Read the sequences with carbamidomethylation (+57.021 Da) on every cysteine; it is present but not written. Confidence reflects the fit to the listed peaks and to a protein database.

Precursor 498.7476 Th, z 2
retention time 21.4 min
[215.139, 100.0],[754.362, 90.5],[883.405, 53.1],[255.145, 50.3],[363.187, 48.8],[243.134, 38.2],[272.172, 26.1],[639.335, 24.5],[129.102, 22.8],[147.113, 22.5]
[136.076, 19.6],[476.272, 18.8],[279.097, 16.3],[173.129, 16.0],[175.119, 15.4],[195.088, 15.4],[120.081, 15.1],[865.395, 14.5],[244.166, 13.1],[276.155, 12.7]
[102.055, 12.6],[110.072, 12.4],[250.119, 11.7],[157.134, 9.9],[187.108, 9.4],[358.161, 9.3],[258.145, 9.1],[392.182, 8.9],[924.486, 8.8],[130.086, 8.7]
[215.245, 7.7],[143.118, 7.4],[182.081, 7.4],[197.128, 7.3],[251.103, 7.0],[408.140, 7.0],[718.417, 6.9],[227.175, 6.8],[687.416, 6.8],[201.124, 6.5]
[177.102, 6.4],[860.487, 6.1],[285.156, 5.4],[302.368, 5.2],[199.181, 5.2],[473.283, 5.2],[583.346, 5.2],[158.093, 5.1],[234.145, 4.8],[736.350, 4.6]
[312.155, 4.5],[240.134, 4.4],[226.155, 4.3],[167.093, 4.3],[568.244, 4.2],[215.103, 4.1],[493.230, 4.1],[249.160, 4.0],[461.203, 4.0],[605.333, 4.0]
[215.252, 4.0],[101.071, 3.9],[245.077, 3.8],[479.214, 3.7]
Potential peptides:
1) LEDYLSEK (secure, 99%)
PTMs: none; Molecular formula: C44H69N9O17; Calculated monoisotopic mass: 995.4811 Da; Matched intensity: 64%; Cleavages seen: 7 of 7; Observed mass: 995.481 Da; Residues the ladder does not order: none
What each peak is: 102.055: imm(E) | 129.102: y1-H2O | 130.086: y1-NH3 | 136.076: imm(Y) | 147.113: y1 | 173.129: internal-LS-CO | 201.124: internal-LS | 215.139: a2 | 243.134: b2 | 245.077: internal-ED | 251.103: internal-DY-CO | 258.145: y2-H2O | 276.155: y2 | 279.097: internal-DY | 358.161: b3 | 363.187: y3 | 392.182: internal-DYL | 408.140: internal-EDY | 476.272: y4 | 479.214: internal-DYLS | 493.230: internal-YLSE | 639.335: y5 | 736.350: y6-H2O | 754.362: y6 | 865.395: y7-H2O | 883.405: y7

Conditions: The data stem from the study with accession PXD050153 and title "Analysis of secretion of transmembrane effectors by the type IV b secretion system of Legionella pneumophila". Material from Legionella pneumophila was analysed. Digestion of the proteins employed trypsin. Instrument and fragmentation method: Q Exactive, HCD.